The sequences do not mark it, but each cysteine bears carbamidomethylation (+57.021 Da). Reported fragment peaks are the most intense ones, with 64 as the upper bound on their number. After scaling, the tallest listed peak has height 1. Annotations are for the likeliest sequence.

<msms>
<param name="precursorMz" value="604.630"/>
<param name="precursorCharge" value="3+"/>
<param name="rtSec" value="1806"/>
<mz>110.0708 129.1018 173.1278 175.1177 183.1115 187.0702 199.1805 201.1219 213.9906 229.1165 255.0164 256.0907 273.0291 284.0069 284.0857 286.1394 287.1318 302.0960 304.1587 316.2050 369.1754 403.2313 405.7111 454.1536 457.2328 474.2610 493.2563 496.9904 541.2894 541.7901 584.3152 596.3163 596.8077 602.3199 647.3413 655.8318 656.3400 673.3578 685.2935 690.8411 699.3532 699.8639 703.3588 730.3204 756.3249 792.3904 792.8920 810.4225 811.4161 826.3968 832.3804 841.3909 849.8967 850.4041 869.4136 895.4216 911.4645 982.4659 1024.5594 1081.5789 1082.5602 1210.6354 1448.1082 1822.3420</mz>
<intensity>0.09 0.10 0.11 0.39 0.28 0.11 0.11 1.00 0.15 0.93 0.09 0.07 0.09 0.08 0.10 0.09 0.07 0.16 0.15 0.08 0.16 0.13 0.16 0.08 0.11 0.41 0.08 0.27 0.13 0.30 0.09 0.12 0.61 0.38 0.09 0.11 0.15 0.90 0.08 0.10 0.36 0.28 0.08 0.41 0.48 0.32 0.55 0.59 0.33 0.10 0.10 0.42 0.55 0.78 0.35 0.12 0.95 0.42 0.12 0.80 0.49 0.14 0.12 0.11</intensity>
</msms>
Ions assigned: 175.1177 -> y1 +R | 304.1587 -> y2 +E | 403.2313 -> y3 +V | 474.2610 -> y4 +A | 602.3199 -> y5 +Q | 673.3578 -> y6 +A | 810.4225 -> y7 +H | 405.7111 -> y7^2 | 911.4645 -> y8 +T | 1024.5594 -> y9 +L | 1081.5789 -> y10 +G | 541.2894 -> y10^2 | 655.8318 -> y12^2 +TQ | 699.3532 -> y13^2 +S | 792.3904 -> y15^2 +GE | 849.8967 -> y16^2 +N[Deamidated] | 229.1165 -> b2 +IN[Deamidated] | 286.1394 -> b3 +G | 287.1318 -> y2-17 | 457.2328 -> y4-17 | 584.3152 -> y5-18 | 656.3400 -> y6-17 | 596.3163 -> y11-18^2 | 596.8077 -> y11-17^2 | 647.3413 -> y12-17^2 | 690.8411 -> y13-17^2 | 841.3909 -> y16-17^2 | 201.1219 -> a2 | 187.0702 -> int. GE | 284.0857 -> int. N[Deamidated]GE-18 | 302.0960 -> int. N[Deamidated]GE | 110.0708 -> H immonium | 792.8920 -> y15^2+i | 850.4041 -> y16^2+i
Possible peptides:
1. IN[Deamidated]GESTQGLTHAQAVER: 99%
Modifications: deamidation on N2 | Molecular formula: C74H122N24O29 | Calculated mass: 1810.8810 Da | Cleavages seen: 15 of 16 | From protein: PDZ domain-containing protein MAGIX (MAGIX, Q9H6Y5) | Residues: 177-193 | Residues whose order the peaks leave open: T6-Q7

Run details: Sample source (organism): Homo sapiens. Fragmentation mode: HCD.